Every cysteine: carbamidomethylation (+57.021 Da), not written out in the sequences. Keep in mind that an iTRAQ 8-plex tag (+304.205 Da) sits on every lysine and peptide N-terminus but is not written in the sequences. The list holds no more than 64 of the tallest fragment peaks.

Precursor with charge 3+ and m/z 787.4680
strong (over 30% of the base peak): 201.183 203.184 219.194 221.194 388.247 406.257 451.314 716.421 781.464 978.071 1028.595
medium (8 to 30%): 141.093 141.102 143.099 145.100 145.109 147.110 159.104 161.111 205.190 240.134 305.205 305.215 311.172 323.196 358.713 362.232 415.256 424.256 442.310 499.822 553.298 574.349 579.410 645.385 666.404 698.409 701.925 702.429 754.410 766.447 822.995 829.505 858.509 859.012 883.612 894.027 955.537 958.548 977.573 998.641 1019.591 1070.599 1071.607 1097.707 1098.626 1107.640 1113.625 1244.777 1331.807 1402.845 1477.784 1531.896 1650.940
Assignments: 451.314 (y1) | 883.612 (y2) | 442.310 (y2++) | 998.641 (y3) | 499.822 (y3++) | 1097.707 (y4) | 1244.777 (y5) | 1331.807 (y6) | 666.404 (y6++) | 1402.845 (y7) | 701.925 (y7++) | 1531.896 (y8) | 766.447 (y8++) | 822.995 (y9++) | 858.509 (y10++) | 894.027 (y11++) | 978.071 (y13++) | 406.257 (b1) | 574.349 (b3) | 645.385 (b4) | 716.421 (b5) | 829.505 (b6) | 958.548 (b7) | 1477.784 (b12) | 955.537 (b13++) | 698.409 (b5-H2O) | 781.464 (p-H2O+++) | 240.134 (internal PAA) | 311.172 (internal PAAA) | 424.256 (internal PAAAI) | 553.298 (internal PAAAIE) | 305.215 (whole tag) | 702.429 (y7++ 13C) | 859.012 (y10++ 13C)
Sequences that fit:
- TPAAAIEASFVDKK: high
Mods: only the fixed ones
Elemental formula: C86[13C]21H178N25[15N]3O30
Calculated mass: 2359.3879 Da
Precursor error: -2.4 ppm
Share of listed intensity explained: 53%
Bond coverage: 12 of 13

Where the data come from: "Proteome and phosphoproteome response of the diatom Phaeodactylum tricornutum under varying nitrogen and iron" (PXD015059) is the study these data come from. Origin (species): Phaeodactylum tricornutum. Experimental condition: material: cells; fraction: fraction 1. The instrument was LTQ Orbitrap Velos.